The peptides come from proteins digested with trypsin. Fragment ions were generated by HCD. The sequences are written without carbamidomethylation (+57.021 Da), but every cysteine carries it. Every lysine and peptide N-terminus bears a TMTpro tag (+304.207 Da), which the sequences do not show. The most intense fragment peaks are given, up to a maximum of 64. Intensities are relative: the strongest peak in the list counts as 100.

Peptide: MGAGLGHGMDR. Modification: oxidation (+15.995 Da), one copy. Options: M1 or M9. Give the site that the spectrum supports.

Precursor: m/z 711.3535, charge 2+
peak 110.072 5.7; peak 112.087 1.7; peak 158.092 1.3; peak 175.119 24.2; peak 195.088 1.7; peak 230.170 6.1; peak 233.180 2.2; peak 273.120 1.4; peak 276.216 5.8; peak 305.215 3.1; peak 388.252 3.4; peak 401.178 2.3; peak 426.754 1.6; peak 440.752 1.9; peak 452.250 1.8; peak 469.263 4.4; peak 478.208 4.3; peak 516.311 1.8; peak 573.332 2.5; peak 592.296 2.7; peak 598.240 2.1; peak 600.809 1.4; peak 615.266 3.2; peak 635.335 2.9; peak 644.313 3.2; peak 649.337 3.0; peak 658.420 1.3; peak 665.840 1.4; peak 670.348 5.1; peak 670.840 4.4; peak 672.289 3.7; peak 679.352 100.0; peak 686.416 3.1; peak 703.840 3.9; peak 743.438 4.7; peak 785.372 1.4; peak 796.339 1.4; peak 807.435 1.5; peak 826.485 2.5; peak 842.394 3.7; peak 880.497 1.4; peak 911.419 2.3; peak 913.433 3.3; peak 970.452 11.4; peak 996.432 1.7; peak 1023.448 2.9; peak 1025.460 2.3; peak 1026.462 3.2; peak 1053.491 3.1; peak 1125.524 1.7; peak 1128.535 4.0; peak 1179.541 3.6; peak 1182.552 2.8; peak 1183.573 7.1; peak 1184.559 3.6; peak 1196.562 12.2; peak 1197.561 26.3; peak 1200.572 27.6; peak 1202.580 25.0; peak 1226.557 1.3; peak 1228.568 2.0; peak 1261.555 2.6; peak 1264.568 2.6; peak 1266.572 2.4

Compatible with y4 at 478.208, y6 at 672.289 and y10 at 970.452: M1. Not compatible: M9. The modified residue is M1: M(ox)GAGLGHGMDR.

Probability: 99%
Ions assigned: imm. H at 110.07, imm. R-NH3 at 112.09, y1-NH3 at 158.09, y1 at 175.12, y2-NH3 at 273.12, cleaved tag at 305.22, b1 at 452.25, y4 at 478.21, b3-CH4SO at 516.31, b4-CH4SO at 573.33, y5-NH3 at 598.24, y5 at 615.27, y6 at 672.29, precursor-CH4SO 2+ at 679.35, b5-CH4SO at 686.42, b6-CH4SO at 743.44, y7 at 785.37, b6 at 807.44, y8 at 842.39, b7-CH4SO at 880.50, y9 at 913.43, y10 at 970.45